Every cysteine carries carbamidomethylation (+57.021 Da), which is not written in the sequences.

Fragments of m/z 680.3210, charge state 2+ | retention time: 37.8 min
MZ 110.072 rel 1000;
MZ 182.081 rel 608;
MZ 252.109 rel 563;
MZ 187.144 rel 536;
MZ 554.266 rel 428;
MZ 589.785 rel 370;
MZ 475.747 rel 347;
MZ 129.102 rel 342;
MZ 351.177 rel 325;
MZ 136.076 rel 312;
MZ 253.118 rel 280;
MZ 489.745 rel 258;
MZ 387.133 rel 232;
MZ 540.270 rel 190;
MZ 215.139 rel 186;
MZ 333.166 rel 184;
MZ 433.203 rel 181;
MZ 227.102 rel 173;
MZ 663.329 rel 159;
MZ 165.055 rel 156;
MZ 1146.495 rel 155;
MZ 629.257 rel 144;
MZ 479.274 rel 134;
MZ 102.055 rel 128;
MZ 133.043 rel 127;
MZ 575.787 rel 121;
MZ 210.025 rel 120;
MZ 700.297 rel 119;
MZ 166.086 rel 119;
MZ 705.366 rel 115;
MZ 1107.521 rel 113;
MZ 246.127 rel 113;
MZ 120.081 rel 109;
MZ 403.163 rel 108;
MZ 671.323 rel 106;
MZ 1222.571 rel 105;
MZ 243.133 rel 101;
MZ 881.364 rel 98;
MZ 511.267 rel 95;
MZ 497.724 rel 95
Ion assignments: y1 182.081; y2 253.118; y7 881.364; y10 1222.571; b2 252.109; b3 351.177; b4 479.274; b6 705.366; b7^2+ 433.203; b8^2+ 489.745; b9 1107.521; b9^2+ 554.266; b10^2+ 589.785; b3-H2O 333.166; LE-CO internal 215.139; PE internal 227.102; LE internal 243.133; PEC internal 387.133; ECL internal 403.163; PECLE internal 629.257; PECLEA internal 700.297; E immonium 102.055; H immonium 110.072; C(cam) immonium 133.043; Y immonium 136.076
Candidate sequences:
#1 HNVKPECLEAY	0.99
PTMs: only the fixed ones; Formula: C59H90N16O19S; Precursor error: -1.1 ppm; Backbone bonds with an ion: 9 of 10; Residues whose order the peaks leave open: P5-E6

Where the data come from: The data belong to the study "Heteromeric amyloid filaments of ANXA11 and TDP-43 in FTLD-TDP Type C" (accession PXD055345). Material from Homo sapiens was analysed. Experimental condition: material: prefrontal cortex, sarkosyl-insoluble filament extract; clinical group: FTLD-TDP type C; extract: sarkosyl-insoluble, chymotrypsin digest; fraction: 1. enzyme=chymotrypsin. MS/MS on Q Exactive Plus, fragmentation by HCD.